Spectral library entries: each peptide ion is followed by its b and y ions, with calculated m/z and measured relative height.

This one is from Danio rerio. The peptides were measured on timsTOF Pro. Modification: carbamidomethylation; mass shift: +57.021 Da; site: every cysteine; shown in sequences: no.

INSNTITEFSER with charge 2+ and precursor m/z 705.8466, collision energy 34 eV
228.13:64 b2
304.16:57 y2
315.17:82 b3
391.19:56 y3
429.21:35 b4
530.26:14 b5
538.26:49 y4
643.34:86 b6
667.30:53 y5
744.39:100 b7
768.35:61 y6
873.43:12 b8
881.44:49 y7
982.48:50 y8
1096.53:50 y9
1183.56:61 y10
1297.60:76 y11

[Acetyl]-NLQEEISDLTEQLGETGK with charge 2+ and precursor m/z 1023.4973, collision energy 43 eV
204.13:17 y2
305.18:30 y3
434.22:54 y4
491.25:100 y5
527.25:25 b4
604.33:33 y6
656.29:42 b5
732.39:12 y7
769.37:27 b6
856.40:10 b7
861.43:25 y8
962.48:22 y9
971.43:28 b8
1075.56:5 y10
1084.52:10 b9
1190.59:11 y11
1277.62:16 y12
1390.71:11 y13
1442.66:5 b12

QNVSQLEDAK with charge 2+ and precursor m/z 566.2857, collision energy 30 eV
243.11:42 b2
333.18:56 y3
342.18:67 b3
429.21:92 b4
462.22:51 y4
557.27:100 b5
575.30:56 y5
670.35:42 b6
703.36:56 y6
790.39:41 y7
799.39:66 b7
889.46:67 y8
985.46:55 b9
1003.51:12 y9

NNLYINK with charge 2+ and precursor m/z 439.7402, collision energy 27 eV
229.09:2 b2
261.16:15 y2
342.18:10 b3
374.24:23 y3
505.24:2 b4
537.30:100 y4
650.39:16 y5
764.43:2 y6

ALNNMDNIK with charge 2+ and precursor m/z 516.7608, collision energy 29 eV
260.20:16 y2
299.17:12 b3
374.24:18 y3
413.21:12 b4
489.27:57 y4
620.31:48 y5
659.28:26 b6
734.35:31 y6
848.39:100 y7
961.48:8 y8

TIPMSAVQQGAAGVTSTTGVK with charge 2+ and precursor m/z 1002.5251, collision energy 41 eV
312.19:36 b3
404.25:36 y4
443.23:68 b4
505.30:43 y5
530.26:14 b5
592.33:100 y6
601.30:30 b6
693.38:38 y7
700.37:40 b7
792.45:48 y8
828.43:35 b8
849.47:24 y9
920.50:17 y10
956.49:35 b9
991.54:33 y11
1048.56:51 y12
1176.62:14 y13
1403.75:56 y15
1474.79:17 y16
1561.82:14 y17

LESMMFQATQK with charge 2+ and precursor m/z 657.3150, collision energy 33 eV
243.13:100 b2
275.17:41 y2
330.17:96 b3
376.22:9 y3
447.26:83 y4
461.21:64 b4
575.31:68 y5
592.25:29 b5
722.38:24 y6
739.32:46 b6
853.42:13 y7
867.37:18 b7
938.41:8 b8
984.46:9 y8
1039.46:9 b9
1071.50:10 y9

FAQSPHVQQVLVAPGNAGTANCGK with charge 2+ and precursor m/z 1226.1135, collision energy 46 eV
347.17:64 b3
364.16:81 y3
478.21:21 y4
650.29:98 y6
668.32:83 b6
707.31:100 y7
767.38:62 b7
778.35:31 y8
892.39:26 y9
1046.47:45 y11
1117.51:50 y12
1122.57:64 b10
1216.57:33 y13
1235.65:26 b11
1329.66:24 y14
1334.72:21 b12
1405.76:69 b13

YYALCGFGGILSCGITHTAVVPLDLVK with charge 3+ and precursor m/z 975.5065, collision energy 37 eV
327.13:22 b2
398.17:71 b3
511.26:75 b4
646.88:39 y12++
684.43:45 y6
783.50:18 y7
855.47:43 y16++
875.38:47 b7
912.01:43 y17++
932.40:59 b8
986.46:100 b18++
989.42:20 b9
1021.98:78 b19++
1071.51:18 b20++
1099.11:86 y21++
1102.50:39 b10
1169.57:100 b22++
1207.63:71 y23++

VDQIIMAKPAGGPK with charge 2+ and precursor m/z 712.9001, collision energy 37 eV
215.10:20 b2
244.17:11 y2
301.19:9 y3
343.16:37 b3
358.21:4 y4
429.25:20 y5
456.25:52 b4
526.30:100 y6
569.33:54 b5
654.39:9 y7
700.37:5 b6
725.43:40 y8
771.41:23 b7
856.47:37 y9
969.55:21 y10
996.55:17 b9
1082.64:14 y11
1210.70:4 y12

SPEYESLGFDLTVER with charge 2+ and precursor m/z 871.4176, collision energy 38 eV
304.16:10 y2
314.13:30 b3
403.23:15 y3
477.20:100 b4
504.28:52 y4
606.24:58 b5
617.36:56 y5
693.27:37 b6
732.39:9 y6
806.36:45 b7
863.38:32 b8
879.46:9 y7
936.48:72 y8
1010.45:9 b9
1049.56:9 y9
1125.47:48 b10
1136.59:52 y10
1265.64:7 y11
1339.61:33 b12
1428.70:8 y12